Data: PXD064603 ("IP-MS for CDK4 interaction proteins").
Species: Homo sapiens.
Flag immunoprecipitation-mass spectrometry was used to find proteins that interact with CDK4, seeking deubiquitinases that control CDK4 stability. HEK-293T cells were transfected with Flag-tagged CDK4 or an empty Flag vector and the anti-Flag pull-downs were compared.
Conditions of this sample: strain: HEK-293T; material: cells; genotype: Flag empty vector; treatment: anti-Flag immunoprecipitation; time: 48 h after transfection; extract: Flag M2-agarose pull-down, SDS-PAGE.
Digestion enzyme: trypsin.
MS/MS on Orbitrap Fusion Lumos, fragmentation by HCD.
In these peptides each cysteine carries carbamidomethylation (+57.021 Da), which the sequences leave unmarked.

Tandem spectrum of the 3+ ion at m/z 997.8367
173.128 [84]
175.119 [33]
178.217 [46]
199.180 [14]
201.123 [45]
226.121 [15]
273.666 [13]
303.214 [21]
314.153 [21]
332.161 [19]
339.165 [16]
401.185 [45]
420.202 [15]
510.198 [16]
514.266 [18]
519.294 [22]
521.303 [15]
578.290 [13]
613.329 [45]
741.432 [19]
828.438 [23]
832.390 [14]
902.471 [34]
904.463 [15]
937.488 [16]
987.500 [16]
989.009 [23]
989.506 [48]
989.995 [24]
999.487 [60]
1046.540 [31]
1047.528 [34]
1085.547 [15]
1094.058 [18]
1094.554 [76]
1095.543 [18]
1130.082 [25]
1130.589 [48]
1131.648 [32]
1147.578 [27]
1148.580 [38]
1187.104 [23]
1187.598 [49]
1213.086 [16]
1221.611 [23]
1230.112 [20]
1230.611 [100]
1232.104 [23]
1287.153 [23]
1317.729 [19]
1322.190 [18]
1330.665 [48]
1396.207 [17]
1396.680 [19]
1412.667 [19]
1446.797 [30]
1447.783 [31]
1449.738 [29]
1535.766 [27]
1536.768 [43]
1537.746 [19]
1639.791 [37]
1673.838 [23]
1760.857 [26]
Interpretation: not identified